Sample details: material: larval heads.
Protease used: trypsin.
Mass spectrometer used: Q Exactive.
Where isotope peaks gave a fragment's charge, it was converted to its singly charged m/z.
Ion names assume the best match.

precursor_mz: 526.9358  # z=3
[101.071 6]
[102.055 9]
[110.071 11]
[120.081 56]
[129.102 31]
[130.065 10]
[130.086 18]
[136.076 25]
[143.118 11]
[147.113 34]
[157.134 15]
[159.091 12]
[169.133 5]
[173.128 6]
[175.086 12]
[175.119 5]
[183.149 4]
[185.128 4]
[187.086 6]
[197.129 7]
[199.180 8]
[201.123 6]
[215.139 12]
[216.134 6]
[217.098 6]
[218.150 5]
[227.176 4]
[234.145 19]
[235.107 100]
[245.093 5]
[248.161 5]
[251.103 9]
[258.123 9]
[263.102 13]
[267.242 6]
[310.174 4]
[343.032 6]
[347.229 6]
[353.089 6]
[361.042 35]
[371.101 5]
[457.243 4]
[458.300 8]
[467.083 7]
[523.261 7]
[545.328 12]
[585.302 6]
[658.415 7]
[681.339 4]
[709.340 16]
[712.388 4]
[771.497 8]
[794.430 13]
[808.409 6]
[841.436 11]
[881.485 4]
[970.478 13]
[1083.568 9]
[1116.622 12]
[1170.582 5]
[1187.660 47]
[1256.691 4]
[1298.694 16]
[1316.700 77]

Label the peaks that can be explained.
147.113 [y1]; 234.145 [y2]; 347.229 [y3]; 1116.622 [y9]; 1187.660 [y10]; 1316.700 [y11]; 263.102 [b2]; 129.102 [y1-H2O]; 130.086 [y1-NH3]; 216.134 [y2-H2O]; 1298.694 [y11-H2O]; 245.093 [b2-H2O]; 235.107 [a2]; 157.134 [internal-AL-CO]; 173.128 [internal-LS-CO]; 185.128 [internal-AL]; 201.123 [internal-LS]; 102.055 [imm. E]; 120.081 [imm. F]

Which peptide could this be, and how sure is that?
DFEALRLEEELSK (prob. 0.99)

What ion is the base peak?
The annotation at m/z 235.107 is a2, which stands for the first 2 residues (DF), charge 1+, minus CO.

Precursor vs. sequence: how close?
Computed m/z 526.9385, giving -5.1 ppm error.

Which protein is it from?
Microtubule-associated protein 1A isoform X1 (map1aa, A0A8M1QUZ1), residues 694 to 706.

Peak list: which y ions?
y1, y2, y3, y9, y10 and y11.